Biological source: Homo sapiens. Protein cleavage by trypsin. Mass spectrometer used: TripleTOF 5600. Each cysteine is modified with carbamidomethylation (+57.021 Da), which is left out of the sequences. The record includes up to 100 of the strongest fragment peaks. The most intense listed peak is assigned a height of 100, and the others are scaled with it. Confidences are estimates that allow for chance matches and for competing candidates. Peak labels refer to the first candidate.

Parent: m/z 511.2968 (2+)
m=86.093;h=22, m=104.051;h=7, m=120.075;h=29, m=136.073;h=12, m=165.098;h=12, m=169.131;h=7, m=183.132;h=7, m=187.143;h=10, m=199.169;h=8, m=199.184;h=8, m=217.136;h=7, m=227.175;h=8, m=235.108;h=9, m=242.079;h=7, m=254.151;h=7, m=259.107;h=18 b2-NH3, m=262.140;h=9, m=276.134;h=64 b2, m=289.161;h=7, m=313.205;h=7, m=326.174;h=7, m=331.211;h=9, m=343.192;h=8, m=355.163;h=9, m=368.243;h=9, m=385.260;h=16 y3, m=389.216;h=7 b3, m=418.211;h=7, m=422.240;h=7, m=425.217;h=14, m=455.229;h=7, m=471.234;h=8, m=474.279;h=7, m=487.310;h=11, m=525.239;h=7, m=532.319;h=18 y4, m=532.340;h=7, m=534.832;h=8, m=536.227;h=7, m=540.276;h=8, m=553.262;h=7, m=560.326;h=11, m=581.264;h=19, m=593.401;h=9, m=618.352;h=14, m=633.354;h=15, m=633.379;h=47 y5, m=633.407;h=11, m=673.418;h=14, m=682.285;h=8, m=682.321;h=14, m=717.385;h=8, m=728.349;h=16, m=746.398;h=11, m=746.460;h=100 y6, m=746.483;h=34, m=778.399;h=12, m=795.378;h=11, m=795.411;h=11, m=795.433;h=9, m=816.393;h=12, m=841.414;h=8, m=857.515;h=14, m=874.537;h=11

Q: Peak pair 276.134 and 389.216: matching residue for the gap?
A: Gap 113.082: leucine or isoleucine (L/I), residue mass 113.084.

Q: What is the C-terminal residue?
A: Arginine [R].

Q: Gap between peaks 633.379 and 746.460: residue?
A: Spacing 113.081 -> leucine or isoleucine (L/I), residue mass 113.084.

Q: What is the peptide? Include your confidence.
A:
1. FQLTFPLR: fairly confident, 95%